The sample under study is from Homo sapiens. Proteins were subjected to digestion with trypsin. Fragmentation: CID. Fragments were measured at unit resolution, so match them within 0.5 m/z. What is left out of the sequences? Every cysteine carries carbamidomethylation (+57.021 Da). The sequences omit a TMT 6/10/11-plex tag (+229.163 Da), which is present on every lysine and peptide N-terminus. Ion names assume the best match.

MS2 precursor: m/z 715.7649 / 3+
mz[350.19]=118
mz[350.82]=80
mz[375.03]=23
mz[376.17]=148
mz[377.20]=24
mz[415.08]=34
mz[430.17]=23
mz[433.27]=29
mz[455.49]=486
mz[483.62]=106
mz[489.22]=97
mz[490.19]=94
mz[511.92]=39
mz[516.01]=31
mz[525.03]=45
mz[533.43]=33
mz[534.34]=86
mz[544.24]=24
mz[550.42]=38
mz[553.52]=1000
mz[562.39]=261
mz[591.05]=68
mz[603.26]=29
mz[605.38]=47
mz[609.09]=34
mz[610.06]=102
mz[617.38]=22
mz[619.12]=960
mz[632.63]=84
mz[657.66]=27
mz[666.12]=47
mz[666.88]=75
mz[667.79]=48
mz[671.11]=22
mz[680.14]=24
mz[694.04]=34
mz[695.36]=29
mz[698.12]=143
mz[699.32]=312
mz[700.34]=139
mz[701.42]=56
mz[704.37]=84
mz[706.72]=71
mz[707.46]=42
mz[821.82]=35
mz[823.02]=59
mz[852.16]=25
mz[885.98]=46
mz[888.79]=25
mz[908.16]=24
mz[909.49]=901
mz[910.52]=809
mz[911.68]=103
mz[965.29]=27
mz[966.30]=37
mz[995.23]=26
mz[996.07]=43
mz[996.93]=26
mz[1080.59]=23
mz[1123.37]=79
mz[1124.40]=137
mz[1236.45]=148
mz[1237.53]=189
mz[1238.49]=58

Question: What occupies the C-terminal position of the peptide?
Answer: Lysine, written K.

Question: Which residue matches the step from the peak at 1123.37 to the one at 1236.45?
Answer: Delta = 113.08; match: leucine or isoleucine (L/I) (residue mass 113.08).

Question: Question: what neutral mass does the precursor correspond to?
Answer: Evaluating 3 × (m/z − 1.00728) gives 2144.273 Da.

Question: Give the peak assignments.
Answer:
350.19,y4²⁺
376.17,y1
455.49,y6²⁺
489.22,y2
562.39,b9²⁺
619.12,b10²⁺
699.32,y4
700.34,y4 13C
909.49,y6
965.29,b7
1123.37,b9
1236.45,b10

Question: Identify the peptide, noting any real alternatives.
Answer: FMDASALTGIPLPLIK
Certainty: near certain